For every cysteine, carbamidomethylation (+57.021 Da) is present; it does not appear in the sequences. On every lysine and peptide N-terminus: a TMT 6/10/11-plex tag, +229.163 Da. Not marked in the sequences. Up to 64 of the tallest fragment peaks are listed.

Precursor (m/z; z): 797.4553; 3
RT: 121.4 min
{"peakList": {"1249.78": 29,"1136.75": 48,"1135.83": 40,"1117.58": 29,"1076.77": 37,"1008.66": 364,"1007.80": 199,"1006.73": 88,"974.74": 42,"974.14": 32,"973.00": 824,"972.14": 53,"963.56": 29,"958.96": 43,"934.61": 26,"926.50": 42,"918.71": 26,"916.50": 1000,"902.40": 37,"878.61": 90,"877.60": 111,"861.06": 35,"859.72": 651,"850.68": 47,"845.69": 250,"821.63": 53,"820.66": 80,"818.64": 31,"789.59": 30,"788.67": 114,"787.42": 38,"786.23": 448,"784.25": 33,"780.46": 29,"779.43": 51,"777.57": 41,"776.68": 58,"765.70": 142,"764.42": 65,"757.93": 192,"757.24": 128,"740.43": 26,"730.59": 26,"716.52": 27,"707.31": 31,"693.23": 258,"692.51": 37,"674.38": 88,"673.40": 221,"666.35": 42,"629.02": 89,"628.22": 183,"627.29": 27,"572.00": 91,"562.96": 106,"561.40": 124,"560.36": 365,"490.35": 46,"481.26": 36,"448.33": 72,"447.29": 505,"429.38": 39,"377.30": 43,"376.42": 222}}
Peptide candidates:
  VGAGLHQSYLEEGFLLAK (confidence 99%)
Formula: C105[13C]8H178N24[15N]2O30
Theoretical neutral mass: 2389.3411 Da
Precursor mass error: +1.2 ppm
Share of listed intensity explained: 60%
From protein: CCT-beta (PAPYR_4665, A0ABQ8UPV6)
Protein's organism: Paratrimastix pyriformis
Neutral mass: 2389.344 Da
Residues whose order the peaks leave open: V1-L5, Q7-Y9
Labelled peaks: y1+ (376.42); y2+ (447.29); y3+ (560.36); y4+ (673.40); y5+ (820.66); y6+ (877.60); y7+ (1006.73); y8+ (1135.83); b5+ (627.29); b6+ (764.42); b9++ (572.00); b10++ (628.22); b11++ (693.23); b12++ (757.24); b13++ (786.23); b14++ (859.72); b16++ (973.00); b17++ (1007.80); y8-H2O+ (1117.58); b9-H2O++ (562.96); y1+ M+1 (377.30); y2+ M+1 (448.33); y3+ M+1 (561.40); y4+ M+1 (674.38); y5+ M+1 (821.63)

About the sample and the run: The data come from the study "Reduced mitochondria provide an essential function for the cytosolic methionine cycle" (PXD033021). The sample was prepared from Paratrimastix pyriformis. Sample details: material: cells; tmt channels: differential centrifugation subcellular fractions (LOPIT). The enzyme used for digestion was trypsin. The mass spectrometer used was Orbitrap Fusion, with CID as the fragmentation method. Fragment masses are of low resolution, good to about 0.5 m/z.